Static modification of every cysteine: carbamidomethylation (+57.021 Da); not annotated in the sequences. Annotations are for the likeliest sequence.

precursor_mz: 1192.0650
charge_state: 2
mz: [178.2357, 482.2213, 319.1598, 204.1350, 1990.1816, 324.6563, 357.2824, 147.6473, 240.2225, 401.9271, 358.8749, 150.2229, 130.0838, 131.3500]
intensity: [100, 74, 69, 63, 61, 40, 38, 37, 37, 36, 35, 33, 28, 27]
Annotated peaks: 204.1350 y2 +GK, 319.1598 y3 +D, 482.2213 y4 +Y, 130.0838 y1-NH3
Possible sequences:
#1 MEVSGPQGYENQLQQIVYDGK [0.60]
Observed mass: 2382.115 Da

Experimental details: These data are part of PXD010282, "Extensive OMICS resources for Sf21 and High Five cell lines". The study's record names Spodoptera frugiperda and Trichoplusia ni. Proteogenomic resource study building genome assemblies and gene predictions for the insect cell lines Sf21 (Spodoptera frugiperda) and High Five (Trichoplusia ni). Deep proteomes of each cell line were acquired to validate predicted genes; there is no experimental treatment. Sample conditions: strain: High Five; material: cells; extract: tryptic peptides, high pH reversed-phase prefractionated; method: MaxQuant Andromeda peak list, HCD FTMS. The protein sample was treated with trypsin for digestion. Fragment m/z values are singly charged equivalents where a charge could be assigned, and as recorded otherwise.